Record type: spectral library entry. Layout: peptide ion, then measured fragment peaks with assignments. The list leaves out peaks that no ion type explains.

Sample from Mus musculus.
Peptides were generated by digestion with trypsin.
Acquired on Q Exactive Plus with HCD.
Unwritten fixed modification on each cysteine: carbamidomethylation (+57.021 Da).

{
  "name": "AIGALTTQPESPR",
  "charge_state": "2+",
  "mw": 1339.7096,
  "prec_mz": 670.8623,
  "msms": {"1156.59": [60, "y11"], "1138.58": [5, "y11-H2O"], "1028.53": [44, "y9"], "915.45": [100, "y8"], "814.40": [63, "y7"], "713.35": [24, "y6"], "696.33": [5, "y6-NH3"], "585.30": [95, "y5"], "568.27": [4, "y5-NH3"], "359.20": [19, "y3"], "343.20": [4, "int GALT"], "313.19": [59, "b4"], "285.19": [20, "a4"], "272.17": [15, "y2"], "242.15": [82, "b3"], "230.11": [3, "int TQ"], "185.13": [30, "b2"], "175.12": [18, "y1"], "171.11": [7, "int IG"], "157.13": [78, "a2"], "129.07": [3, "int GA"], "102.06": [4, "Imm-E"], "101.07": [6, "Imm-Q"]}
}
Posterior probability: 0.99